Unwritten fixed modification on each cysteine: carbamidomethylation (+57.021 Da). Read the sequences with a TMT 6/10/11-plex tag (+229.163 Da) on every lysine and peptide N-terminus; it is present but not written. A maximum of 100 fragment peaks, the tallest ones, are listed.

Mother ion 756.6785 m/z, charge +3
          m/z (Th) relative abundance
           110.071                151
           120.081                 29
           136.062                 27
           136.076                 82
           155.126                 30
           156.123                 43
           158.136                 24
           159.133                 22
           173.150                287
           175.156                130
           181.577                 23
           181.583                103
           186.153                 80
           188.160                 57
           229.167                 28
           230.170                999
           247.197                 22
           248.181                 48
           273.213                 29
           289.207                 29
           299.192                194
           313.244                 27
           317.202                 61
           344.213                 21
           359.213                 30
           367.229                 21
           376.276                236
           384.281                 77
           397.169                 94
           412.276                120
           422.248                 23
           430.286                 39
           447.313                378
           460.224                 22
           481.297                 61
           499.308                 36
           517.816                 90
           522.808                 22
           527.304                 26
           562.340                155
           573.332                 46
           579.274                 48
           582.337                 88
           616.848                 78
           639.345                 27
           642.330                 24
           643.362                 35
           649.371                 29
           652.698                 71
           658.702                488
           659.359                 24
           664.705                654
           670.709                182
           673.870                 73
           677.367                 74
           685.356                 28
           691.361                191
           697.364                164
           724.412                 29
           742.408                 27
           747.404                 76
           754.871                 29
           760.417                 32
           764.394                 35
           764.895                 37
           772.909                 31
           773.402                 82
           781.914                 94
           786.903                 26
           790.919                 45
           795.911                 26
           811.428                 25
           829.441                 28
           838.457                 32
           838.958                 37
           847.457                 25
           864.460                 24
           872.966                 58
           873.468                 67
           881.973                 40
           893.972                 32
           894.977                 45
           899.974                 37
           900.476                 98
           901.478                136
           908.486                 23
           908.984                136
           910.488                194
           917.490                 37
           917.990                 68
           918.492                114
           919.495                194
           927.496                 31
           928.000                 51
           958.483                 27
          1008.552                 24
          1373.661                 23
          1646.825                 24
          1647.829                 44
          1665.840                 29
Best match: S(ph)IS(ph)FNS(ph)EKDDAK
Confidence: fairly confident
Elemental formula: C80[13C]12H152N18[15N]3O38P3 | Explained intensity: 31% | Cleavages seen: 7 of 11 | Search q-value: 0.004 | Neutral mass: 2267.014 Da | Residues the ladder does not order: I2-S6
Fragment annotation: tag ion 230.170, y2 447.313, y1 376.276, y3 562.340, b2-H3PO4 412.276, b1 397.169, y5²⁺ 517.816, y6²⁺ 582.337, y7-H3PO4²⁺ 616.848, y9-H3PO4²⁺ 747.404, y4 677.367, y8-H3PO4²⁺ 673.870, b3-H3PO4 579.274, y6-H2O²⁺ 573.332, y2-NH3 430.286, imm(F) 120.081, y4-H2O 659.359

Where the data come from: Sampled organism(s): Plasmodium falciparum 3D7. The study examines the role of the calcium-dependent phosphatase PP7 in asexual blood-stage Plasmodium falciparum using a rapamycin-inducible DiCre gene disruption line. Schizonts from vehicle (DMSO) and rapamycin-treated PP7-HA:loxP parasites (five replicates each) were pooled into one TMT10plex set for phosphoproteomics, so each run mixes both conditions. Experimental condition: strain: 3D7 DiCre PP7-HA:loxP; material: schizonts (saponin-lysed parasite pellet); medium: RPMI 1640 with Albumax II in human erythrocytes; extract: SMOAC phosphopeptide enrichment, basic reversed-phase fractionation; tmt channels: vehicle (DMSO) vs rapamycin-induced PP7 disruption, 5 each; fraction: fraction 4. Proteins were cut into peptides with trypsin. Peptides were fragmented with HCD and the spectra were recorded on Orbitrap Eclipse.